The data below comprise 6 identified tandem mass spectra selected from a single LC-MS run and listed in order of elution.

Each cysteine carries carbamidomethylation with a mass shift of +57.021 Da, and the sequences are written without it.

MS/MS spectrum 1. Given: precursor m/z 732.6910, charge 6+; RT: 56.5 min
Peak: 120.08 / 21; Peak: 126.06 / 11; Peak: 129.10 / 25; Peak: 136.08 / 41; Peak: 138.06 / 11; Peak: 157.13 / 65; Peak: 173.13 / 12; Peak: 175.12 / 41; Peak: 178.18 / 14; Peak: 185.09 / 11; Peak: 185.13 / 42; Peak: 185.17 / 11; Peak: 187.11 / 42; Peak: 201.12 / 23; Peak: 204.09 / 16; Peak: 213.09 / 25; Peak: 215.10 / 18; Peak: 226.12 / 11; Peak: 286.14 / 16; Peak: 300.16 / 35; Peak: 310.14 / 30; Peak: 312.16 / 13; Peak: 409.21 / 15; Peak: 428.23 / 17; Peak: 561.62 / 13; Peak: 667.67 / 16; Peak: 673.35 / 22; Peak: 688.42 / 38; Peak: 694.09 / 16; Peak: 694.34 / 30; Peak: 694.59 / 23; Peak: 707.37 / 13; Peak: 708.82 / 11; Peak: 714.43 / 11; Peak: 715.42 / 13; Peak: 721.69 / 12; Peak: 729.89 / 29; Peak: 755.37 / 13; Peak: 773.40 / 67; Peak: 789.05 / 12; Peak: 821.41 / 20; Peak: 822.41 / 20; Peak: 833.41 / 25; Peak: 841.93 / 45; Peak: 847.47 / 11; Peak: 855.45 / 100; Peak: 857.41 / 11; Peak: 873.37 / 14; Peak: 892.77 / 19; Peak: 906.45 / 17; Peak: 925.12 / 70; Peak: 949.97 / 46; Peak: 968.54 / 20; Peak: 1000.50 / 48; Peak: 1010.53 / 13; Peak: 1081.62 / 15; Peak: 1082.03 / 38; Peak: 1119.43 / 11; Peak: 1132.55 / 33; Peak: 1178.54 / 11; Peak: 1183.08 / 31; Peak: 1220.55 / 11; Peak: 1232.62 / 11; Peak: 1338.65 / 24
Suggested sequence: LADVMAQTHIENHSAPPDVTTYTSEHSIQVERPQGSTTSR [strong]
PTMs: none; Calculated monoisotopic mass: 4390.0884 Da
Fragment assignments: y25 3+ = 925.12, y14 2+ = 773.40, a2 = 157.13, y18 2+ = 1000.50, y17 2+ = 949.97, y15 2+ = 841.93, b2 = 185.13, int DV-CO = 187.11, Y immonium = 136.08, y1 = 175.12, y19 2+ = 1082.03, b3 = 300.16, y20 2+ = 1132.55, y21 2+ = 1183.08, int PPD = 310.14, y13 2+ = 729.89, y8 = 833.41, int PD = 213.09, y24 2+ = 1338.65, int VT = 201.12, y12 2+ = 673.35, y24 3+ = 892.77, int DV = 215.10, y16 2+ = 906.45, int ADV = 286.14, int PPDV = 409.21, y15 3+ = 561.62, y20 3+ = 755.37, int PDV = 312.16, y19 3+ = 721.69, int VT-CO = 173.13, y21 3+ = 789.05, int PQ = 226.12, y22 2+ = 1232.62, int PD-CO = 185.09

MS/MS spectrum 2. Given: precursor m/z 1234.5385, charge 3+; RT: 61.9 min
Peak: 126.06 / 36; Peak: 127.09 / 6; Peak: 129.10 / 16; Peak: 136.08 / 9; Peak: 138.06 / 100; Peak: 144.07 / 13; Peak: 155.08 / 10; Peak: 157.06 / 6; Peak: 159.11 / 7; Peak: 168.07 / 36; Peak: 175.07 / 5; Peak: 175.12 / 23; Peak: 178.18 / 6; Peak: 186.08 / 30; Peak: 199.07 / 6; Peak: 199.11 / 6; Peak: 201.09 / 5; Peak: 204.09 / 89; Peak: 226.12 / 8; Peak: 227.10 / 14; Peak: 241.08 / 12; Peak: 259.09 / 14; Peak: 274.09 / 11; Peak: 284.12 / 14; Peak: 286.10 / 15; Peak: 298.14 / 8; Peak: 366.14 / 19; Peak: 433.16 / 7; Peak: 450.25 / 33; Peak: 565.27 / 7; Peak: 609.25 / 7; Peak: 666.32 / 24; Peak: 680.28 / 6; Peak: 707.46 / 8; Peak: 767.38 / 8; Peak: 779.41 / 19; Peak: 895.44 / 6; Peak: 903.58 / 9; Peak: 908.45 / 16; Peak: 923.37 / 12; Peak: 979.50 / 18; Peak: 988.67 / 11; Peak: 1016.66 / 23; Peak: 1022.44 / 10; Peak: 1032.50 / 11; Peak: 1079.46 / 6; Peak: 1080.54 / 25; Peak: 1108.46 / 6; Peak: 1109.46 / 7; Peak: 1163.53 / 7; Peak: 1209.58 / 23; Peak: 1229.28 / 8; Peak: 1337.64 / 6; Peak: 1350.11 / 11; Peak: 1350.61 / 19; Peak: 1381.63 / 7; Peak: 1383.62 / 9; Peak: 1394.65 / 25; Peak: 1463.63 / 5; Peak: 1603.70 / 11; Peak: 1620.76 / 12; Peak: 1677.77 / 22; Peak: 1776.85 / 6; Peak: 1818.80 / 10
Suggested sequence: SSEEEGPEASPGGMHEAGGEVGPEGQETAEITDFQR [strong]
PTMs: none; Calculated monoisotopic mass: 3700.5707 Da
Fragment assignments: y3 = 450.25, y12 = 1394.65, y9 = 1080.54, y5 = 666.32, y10 = 1209.58, y1 = 175.12, y15 = 1677.77, y26 2+ 13C = 1350.61, y6 = 779.41, y8 = 979.50, y7 = 908.45, b3-H2O = 286.10, int EGP = 284.12, y14 = 1620.76, y26 2+ = 1350.11, int PEA = 298.14, y4 = 565.27, int PGGMHE = 609.25, b4 = 433.16, y11 = 1337.64, b2-H2O = 157.06, y16 = 1776.85, b2 = 175.07

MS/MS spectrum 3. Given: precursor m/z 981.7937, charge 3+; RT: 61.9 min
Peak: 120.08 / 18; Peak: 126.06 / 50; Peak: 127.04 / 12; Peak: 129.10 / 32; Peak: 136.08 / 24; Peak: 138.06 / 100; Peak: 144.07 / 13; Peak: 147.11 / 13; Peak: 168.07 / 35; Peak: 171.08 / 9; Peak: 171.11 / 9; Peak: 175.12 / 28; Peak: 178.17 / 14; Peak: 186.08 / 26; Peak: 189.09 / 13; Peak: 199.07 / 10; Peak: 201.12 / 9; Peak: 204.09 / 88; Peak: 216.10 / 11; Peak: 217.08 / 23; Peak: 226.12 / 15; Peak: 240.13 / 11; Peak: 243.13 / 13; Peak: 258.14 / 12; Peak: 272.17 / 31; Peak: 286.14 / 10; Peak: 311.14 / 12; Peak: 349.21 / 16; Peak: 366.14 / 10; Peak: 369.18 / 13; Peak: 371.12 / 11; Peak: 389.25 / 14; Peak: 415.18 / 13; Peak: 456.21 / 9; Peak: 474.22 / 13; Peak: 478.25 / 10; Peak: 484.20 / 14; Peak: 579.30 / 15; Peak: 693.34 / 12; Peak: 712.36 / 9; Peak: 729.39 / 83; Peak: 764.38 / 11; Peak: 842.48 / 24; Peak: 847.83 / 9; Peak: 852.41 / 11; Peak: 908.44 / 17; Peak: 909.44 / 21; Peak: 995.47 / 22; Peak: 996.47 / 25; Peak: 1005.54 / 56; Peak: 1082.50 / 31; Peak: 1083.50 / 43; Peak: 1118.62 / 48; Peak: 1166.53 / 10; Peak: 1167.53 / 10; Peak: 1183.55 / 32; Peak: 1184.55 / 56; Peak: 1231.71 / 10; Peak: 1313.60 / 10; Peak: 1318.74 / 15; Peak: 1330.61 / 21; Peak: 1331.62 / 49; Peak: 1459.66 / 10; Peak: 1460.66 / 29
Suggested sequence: KHSFEECCTSSSGQSIIYIPQDITR [strong]
PTMs: only the fixed ones; Calculated monoisotopic mass: 2942.3539 Da
Fragment assignments: y6 = 729.39, y8 = 1005.54, y9 = 1118.62, y1 = 175.12, Y immonium = 136.08, y7 = 842.48, y23-H2O 2+ = 1330.61, F immonium = 120.08, y11 = 1318.74, y3 = 389.25, y10 = 1231.71, b15-H2O 2+ = 847.83, y6-NH3 = 712.36
Probable second peptide in the scan: SENGLEFTSSGSANTETTK, charge 2, m/z 980.45; its peaks: y1 = 147.11, b2 = 217.08, y3 = 349.21, y4 = 478.25, y5 = 579.30, y6 = 693.34, y7 = 764.38, y9 = 908.44, y10 = 995.47, y11 = 1082.50, y12 = 1183.55, y14 = 1459.66

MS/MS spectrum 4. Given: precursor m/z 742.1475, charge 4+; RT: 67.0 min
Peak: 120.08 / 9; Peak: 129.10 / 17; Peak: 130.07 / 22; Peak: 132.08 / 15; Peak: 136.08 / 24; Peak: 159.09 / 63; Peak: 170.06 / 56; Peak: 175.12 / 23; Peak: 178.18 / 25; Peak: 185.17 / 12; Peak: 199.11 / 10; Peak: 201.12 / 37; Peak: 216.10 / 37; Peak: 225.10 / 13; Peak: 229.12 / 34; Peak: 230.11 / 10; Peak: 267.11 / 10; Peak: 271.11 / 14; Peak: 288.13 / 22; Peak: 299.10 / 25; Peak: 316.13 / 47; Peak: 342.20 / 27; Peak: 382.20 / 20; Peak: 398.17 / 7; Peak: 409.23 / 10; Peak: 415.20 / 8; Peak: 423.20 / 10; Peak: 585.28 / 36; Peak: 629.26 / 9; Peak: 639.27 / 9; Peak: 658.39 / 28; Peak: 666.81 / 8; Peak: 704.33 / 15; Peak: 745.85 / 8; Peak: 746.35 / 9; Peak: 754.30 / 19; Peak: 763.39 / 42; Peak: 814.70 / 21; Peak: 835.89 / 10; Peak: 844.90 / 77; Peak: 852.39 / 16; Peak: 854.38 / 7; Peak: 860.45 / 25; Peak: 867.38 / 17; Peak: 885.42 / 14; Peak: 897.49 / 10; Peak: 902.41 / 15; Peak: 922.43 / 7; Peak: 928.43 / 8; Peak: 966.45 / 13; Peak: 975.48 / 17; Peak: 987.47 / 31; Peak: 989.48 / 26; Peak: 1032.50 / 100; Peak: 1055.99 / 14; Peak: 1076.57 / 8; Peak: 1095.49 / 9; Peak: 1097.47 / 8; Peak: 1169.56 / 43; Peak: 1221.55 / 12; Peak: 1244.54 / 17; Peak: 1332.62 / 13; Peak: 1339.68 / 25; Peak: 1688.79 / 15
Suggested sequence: DILITQMGTAQGVGLKPGPVPEPGAEPHR [strong]
PTMs: none; Calculated monoisotopic mass: 2964.5491 Da
Fragment assignments: y7 = 763.39, a2 = 201.12, b2 = 229.12, b3 = 342.20, y9 = 989.48, y13 = 1339.68, y1 = 175.12, y7 2+ = 382.20, y18 2+ = 897.49, y3 = 409.23, int GTA = 230.11

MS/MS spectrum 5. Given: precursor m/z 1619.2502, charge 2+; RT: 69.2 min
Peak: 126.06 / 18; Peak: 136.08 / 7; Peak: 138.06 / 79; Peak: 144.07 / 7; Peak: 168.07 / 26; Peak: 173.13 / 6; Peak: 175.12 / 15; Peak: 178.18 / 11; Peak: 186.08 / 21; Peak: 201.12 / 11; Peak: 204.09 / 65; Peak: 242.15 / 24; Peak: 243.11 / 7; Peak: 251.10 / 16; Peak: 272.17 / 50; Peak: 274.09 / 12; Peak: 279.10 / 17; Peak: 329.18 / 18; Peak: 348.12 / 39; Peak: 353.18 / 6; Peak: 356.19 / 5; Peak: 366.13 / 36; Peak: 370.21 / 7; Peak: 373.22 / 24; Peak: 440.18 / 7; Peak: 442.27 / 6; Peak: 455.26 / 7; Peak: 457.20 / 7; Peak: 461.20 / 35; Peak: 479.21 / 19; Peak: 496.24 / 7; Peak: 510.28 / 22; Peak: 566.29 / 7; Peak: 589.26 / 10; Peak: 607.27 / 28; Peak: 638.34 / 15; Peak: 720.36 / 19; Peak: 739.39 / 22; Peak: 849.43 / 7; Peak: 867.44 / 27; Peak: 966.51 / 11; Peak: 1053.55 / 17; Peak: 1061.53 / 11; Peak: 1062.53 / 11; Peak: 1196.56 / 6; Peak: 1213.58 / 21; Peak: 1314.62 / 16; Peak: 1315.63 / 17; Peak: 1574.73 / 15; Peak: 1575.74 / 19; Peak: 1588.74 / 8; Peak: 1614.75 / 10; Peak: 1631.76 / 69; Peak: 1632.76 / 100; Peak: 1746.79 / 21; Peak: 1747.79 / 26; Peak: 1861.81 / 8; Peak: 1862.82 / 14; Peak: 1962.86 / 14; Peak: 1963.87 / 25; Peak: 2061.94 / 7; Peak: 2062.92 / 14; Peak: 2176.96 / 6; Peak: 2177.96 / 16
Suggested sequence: DYSLQIQNVDVTDDGPYTCSVQTQHTPR [very strong]
PTMs: only the fixed ones; Calculated monoisotopic mass: 3236.4680 Da
Fragment assignments: y14 13C = 1632.76, y14 = 1631.76, y2 = 272.17, b3-H2O = 348.12, b3 = 366.13, b4-H2O = 461.20, b5 = 607.27, y7 = 867.44, y15 13C = 1747.79, y17 13C = 1963.87, int LQ = 242.15, y3 = 373.22, y6 = 739.39, y4 = 510.28, y10 = 1213.58, y15 = 1746.79, y13 13C = 1575.74, b4 = 479.21, b6 = 720.36, int SLQ = 329.18, y11 13C = 1315.63, b2 = 279.10, y9 = 1053.55, a2 = 251.10, y19 13C = 2177.96, y11 = 1314.62, y1 = 175.12, y5 = 638.34, y13 = 1574.73, y17 = 1962.86, y16 13C = 1862.82, b9 13C = 1062.53, y8 = 966.51, int SL = 201.12, b9 = 1061.53, b5-H2O = 589.26, y14-NH3 = 1614.75, y16 = 1861.81, Y immonium = 136.08, int QIQ = 370.21, y7-H2O = 849.43, int QN = 243.11, y18 = 2061.94, int QNVD = 457.20, int IQNV = 455.26, y19 = 2176.96, int SL-CO = 173.13, int SLQI = 442.27, y3-NH3 = 356.19

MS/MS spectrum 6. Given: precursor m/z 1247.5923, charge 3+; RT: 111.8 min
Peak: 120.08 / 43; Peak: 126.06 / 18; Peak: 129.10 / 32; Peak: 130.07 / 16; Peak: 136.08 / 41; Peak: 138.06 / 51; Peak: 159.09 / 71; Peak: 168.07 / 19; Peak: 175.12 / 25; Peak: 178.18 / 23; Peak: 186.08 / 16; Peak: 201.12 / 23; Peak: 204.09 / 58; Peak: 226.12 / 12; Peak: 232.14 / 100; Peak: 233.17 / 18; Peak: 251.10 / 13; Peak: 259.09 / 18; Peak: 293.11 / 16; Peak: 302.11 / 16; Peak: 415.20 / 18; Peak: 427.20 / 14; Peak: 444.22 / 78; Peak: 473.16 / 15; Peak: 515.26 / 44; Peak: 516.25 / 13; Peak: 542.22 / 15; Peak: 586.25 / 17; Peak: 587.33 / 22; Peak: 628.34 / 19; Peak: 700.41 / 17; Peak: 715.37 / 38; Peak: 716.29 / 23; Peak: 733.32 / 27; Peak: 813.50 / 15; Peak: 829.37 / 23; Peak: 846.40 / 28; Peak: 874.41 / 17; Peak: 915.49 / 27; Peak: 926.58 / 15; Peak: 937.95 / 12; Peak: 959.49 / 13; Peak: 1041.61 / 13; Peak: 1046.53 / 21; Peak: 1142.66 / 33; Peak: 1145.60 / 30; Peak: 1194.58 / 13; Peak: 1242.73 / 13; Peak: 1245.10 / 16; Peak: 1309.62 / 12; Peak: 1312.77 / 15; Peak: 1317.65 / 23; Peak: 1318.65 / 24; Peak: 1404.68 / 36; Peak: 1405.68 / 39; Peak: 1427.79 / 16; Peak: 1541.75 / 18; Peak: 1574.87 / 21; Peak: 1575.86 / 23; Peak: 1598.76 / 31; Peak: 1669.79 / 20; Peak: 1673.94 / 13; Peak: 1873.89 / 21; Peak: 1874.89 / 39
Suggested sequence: EIYCHM[Oxidation]TCATDTNNIQVVFDAVTDIIIANNLR [strong]
PTMs: oxidation on M6; Calculated monoisotopic mass: 3739.7644 Da
Fragment assignments: F immonium = 120.08, Y immonium = 136.08, y10 = 1142.66, y1 = 175.12, y5 = 587.33, y14 = 1574.87, y6 = 700.41, y13 = 1427.79, y7 = 813.50, y8 = 926.58, y12 = 1312.77, y15 = 1673.94, y9 = 1041.61

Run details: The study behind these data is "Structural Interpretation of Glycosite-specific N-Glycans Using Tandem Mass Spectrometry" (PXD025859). The study develops StrucGP, an algorithm for interpreting site-specific N-glycan structures on intact glycopeptides from tandem mass spectra. Intact glycopeptides from mouse brain, Drosophila cells and a mixture of four standard glycoproteins were analysed, using different combinations of desalting and enrichment columns and exoglycosidase digestions (sialidase, fucosidase, hexosaminidase, galactosidase) to validate the structure assignments. Sample conditions: organism: Mus musculus; material: brain; treatment: untreated; extract: MAX glycopeptide enrichment. Protease for the digest: trypsin. Data were collected with HCD fragmentation on Orbitrap Fusion Lumos.